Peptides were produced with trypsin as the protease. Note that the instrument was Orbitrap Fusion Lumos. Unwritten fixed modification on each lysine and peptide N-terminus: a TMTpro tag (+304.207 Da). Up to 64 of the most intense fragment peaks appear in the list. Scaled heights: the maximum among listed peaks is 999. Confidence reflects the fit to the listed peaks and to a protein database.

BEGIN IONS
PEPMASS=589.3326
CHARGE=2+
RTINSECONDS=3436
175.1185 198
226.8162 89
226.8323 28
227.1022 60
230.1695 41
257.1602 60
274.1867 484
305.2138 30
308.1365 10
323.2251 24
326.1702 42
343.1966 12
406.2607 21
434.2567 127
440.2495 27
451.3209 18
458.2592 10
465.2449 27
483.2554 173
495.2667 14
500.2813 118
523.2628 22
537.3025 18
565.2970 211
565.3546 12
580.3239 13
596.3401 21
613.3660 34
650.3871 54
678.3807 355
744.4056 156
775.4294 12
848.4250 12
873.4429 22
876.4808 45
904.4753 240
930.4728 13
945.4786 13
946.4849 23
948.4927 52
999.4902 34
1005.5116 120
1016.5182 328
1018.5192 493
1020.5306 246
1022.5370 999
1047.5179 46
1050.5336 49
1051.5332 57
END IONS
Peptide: EMLPEVR
Posterior probability: 99%
PTMs: only the fixed ones
Precursor error: +0.8 ppm
Intensity explained: 47%
Cleavages seen: 6 of 6
Measured neutral mass: 1176.651 Da
Peak labels:
- y1, 175.12
- y2, 274.19
- y4, 500.28
- y5, 613.37
- y6, 744.41
- b1, 434.26
- b2, 565.30
- b3, 678.38
- b4, 775.43
- b5, 904.48
- y2-17, 257.16
- y4-17, 483.26
- y5-17, 596.34
- a1, 406.26
- a2, 537.30
- a3, 650.39
- a5, 876.48
- precursor-18^2+, 580.32
- internal PE, 227.10
- internal PEV, 326.17
- whole tag, 305.21